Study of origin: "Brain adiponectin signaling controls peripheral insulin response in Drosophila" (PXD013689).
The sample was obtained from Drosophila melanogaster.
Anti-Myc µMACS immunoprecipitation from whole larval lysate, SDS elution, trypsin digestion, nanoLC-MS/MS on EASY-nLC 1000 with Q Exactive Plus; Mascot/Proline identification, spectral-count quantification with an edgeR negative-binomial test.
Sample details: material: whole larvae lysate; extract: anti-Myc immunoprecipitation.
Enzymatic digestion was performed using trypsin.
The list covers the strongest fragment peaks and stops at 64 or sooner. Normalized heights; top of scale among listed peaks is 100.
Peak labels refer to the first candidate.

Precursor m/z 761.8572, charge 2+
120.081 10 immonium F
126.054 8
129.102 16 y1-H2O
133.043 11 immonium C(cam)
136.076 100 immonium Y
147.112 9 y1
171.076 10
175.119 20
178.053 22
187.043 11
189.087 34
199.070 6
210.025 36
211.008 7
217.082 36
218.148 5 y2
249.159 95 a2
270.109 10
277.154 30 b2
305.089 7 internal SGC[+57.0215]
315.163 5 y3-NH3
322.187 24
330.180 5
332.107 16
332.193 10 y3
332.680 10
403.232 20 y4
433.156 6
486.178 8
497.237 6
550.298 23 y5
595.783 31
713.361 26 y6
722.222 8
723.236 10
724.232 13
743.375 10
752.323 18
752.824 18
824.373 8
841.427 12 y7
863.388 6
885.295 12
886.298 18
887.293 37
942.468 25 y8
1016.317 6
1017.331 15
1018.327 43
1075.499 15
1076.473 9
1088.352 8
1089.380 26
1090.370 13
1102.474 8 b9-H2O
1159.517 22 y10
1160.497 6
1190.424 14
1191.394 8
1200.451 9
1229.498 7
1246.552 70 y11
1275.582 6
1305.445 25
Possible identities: {"YLSGC[+57.0215]TQYFANAK": "99%"}
PTMs: carbamidomethylation on C5 | Formula: C68H99N17O21S | Calculated mass: 1521.6922 Da | Error: +5.0 ppm | Intensity explained: 43% | Backbone bonds with an ion: 10 of 12 | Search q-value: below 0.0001 | Source protein: Myosin heavy chain 95F (jar, Q01989) | Position in protein: 273-285 | Protein's organism: Drosophila melanogaster